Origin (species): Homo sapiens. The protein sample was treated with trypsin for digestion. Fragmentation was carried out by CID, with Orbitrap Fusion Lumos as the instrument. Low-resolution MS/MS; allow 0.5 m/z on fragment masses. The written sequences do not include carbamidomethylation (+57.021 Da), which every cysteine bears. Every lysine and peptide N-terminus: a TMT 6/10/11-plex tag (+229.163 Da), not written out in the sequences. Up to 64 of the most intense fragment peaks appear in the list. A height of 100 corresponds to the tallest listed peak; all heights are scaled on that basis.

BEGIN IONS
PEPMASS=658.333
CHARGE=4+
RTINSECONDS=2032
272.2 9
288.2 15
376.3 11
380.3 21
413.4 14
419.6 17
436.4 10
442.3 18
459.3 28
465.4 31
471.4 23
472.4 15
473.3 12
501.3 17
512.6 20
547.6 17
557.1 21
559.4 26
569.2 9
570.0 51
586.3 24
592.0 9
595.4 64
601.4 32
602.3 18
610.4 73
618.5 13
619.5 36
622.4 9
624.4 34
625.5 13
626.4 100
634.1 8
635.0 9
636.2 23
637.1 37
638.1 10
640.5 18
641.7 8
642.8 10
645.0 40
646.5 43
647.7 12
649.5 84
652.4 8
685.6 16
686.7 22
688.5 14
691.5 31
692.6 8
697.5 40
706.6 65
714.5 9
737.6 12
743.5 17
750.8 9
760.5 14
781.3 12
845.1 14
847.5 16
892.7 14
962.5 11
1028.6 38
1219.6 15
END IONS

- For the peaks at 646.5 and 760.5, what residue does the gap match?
  Spacing 114.0 -> asparagine (N), residue mass 114.0.

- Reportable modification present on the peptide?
  None.

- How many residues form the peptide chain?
  It contains 20 residues.

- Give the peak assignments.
  272.2	y2
559.4	y5
646.5	y6
760.5	y7
847.5	y8
962.5	y9
610.4	y11^2+
697.5	y13^2+
501.3	b5^2+
570.0	b6^2+
619.5	b7^2+
706.6	b9^2+
557.1	b11^3+
892.7	b12^2+
595.4	b12^3+
624.4	b13^3+
691.5	b15^3+
626.4	b2-H2O
1219.6	y11 or b7-H2O
647.7	y6 iso1

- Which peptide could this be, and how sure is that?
  GKPMEHVSSPCDSNSSSLPR
Posterior probability: 99%

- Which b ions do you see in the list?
  b5, b6, b7, b9, b11, b12, b13 and b15.

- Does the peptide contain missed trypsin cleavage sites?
  The peptide contains none.

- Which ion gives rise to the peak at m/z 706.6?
  The peak at m/z 706.6 is assigned to b9^2+, which represents the first 9 residues (GKPMEHVSS), charge 2+.